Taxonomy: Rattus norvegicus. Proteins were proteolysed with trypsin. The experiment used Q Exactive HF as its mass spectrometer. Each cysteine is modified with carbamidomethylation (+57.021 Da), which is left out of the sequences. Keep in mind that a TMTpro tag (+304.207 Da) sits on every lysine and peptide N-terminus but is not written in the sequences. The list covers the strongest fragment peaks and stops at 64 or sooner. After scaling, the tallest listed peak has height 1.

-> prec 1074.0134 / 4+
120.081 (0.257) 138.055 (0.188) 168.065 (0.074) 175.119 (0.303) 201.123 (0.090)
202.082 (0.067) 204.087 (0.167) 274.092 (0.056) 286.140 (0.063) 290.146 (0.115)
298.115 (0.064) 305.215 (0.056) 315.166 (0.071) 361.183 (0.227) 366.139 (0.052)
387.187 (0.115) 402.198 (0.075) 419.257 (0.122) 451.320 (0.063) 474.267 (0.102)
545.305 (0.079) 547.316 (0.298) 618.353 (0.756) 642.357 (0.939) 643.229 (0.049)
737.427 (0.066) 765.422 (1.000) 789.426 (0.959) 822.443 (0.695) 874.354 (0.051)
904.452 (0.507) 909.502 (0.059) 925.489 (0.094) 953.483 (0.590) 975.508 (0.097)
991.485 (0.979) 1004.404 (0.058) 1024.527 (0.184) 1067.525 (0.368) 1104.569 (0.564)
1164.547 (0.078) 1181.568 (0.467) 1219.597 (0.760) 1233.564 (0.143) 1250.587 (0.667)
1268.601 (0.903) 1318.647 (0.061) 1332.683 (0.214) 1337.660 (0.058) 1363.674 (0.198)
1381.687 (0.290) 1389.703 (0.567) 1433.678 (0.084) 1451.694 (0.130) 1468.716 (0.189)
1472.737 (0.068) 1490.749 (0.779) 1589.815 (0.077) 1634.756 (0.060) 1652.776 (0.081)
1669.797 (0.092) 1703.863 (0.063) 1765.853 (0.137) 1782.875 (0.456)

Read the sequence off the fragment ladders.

For the precursor at m/z 1074.0134 in charge state 4+, the neutral mass is 4292.024 Da.

Reading the y ions from the C-terminus, with water plus a proton (19.018) as the start:
y1 175.119: +156.101 = R
y2 290.146: +115.027 = D
y3 361.183: +71.037 = A
y4 474.267: +113.084 = L/I
y5 545.305: +71.038 = A
y6 642.357: +97.052 = P
y7 789.426: +147.069 = F
y8 904.452: +115.026 = D
y9 991.485: +87.033 = S
y10 1104.569: +113.084 = L/I
y11 1219.597: +115.028 = D
y12 1332.683: +113.086 = L/I
y13 1389.703: +57.020 = G
y14 1490.749: +101.046 = T
y15 1589.815: +99.066 = V
y16 1703.863: +114.048 = N
Last y ion to whole peptide (MH+): 2589.17 = residues not identified by this step

b series from the N-terminal end, starting value H+ (1.007):
b1 419.257: +418.250 = N with the terminal +304.21
b2 547.316: +128.059 = Q
b3 618.353: +71.037 = A
b4 765.422: +147.069 = F
b5 822.443: +57.021 = G
b6 953.483: +131.040 = M
b7 1067.525: +114.042 = N
b8 1181.568: +114.043 = N
b9 1268.601: +87.033 = S
b10 1381.687: +113.086 = L/I
b11 1468.716: +87.029 = S
b13 1669.797: +201.081 = a gap that fits N + S (order open)
b14 1782.875: +113.078 = L/I

The complement of y 1703.863 lies 807.30 from b 1782.875: residues not identified by this step

So far the sequence reads NQAFGMNNSLS[gap 201.081]L[gap 807.30]NVTGLDLSDFPALADR, with masses in place of the unread parts. Any L could be I.

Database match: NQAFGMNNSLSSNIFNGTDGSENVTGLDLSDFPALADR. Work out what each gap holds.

201.081 Da is SN, whose residues add up to 201.075.
807.30 Da is FNGTDGSE, whose residues add up to 807.304.
Total: 4292.025 Da calculated, 4292.024 Da from the precursor.

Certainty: confident
Peak annotations: 120.081 Imm-F; 175.119 y1; 201.123 internal-SL; 202.082 internal-NS; 286.140 internal-GLD; 290.146 y2; 305.215 intact tag; 315.166 internal-NSL; 361.183 y3; 387.187 internal-TGLD; 402.198 internal-NSLS; 419.257 b1; 474.267 y4; 545.305 y5; 547.316 b2; 618.353 b3; 642.357 y6; 737.427 a4; 765.422 b4; 789.426 y7; 822.443 b5; 904.452 y8; 925.489 a6; 953.483 b6; 991.485 y9; 1067.525 b7; 1104.569 y10; 1164.547 b8-NH3; 1181.568 b8; 1219.597 y11; 1250.587 b9-H2O; 1268.601 b9; 1332.683 y12; 1363.674 b10-H2O; 1381.687 b10; 1389.703 y13; 1451.694 b11-NH3; 1468.716 b11; 1472.737 y14-H2O; 1490.749 y14; 1589.815 y15; 1652.776 b13-NH3; 1669.797 b13; 1703.863 y16; 1765.853 b14-NH3; 1782.875 b14